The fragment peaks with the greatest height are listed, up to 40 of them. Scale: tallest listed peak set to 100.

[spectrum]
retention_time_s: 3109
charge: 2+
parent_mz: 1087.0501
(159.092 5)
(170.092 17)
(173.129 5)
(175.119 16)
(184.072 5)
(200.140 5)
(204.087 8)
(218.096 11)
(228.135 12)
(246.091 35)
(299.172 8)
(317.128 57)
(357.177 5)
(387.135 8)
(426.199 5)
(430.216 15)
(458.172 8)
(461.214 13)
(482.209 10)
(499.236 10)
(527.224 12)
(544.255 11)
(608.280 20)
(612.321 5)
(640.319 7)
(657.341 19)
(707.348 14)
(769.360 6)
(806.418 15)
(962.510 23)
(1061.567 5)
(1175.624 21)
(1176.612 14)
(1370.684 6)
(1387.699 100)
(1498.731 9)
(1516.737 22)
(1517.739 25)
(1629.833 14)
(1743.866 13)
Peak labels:
* 175.119 = y1+ +R
* 461.214 = y4+ +GND
* 608.280 = y5+ +F
* 707.348 = y6+ +V
* 806.418 = y7+ +V
* 962.510 = y9+ +GV
* 1061.567 = y10+ +V
* 1175.624 = y11+ +N
* 1387.699 = y13+ +PD
* 1516.737 = y14+ +E
* 1629.833 = y15+ +L
* 1743.866 = y16+ +N
* 246.091 = b2+ +[+57.0215]-GM
* 317.128 = b3+ +A
* 430.216 = b4+ +L
* 544.255 = b5+ +N
* 657.341 = b6+ +L
* 1370.684 = y13-NH3+
* 1498.731 = y14-H2O+
* 527.224 = b5-NH3+
* 640.319 = b6-NH3+
* 769.360 = b7-NH3+
* 218.096 = a2+
* 200.140 = int(LN-CO)
* 228.135 = int(LN)
* 299.172 = int(ALN)
* 357.177 = int(NLE)
* 426.199 = int(PDNV)
* 1517.739 = y14+ M+1
Best candidate: [+57.0215]-GMALNLEPDNVGVVVFGNDR [leaning] or GM[+57.0215]ALNLEPDNVGVVVFGNDR [doubtful]
Precursor neutral mass: 2172.086 Da

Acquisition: The protease used was trypsin. Acquisition was done on Q Exactive HF.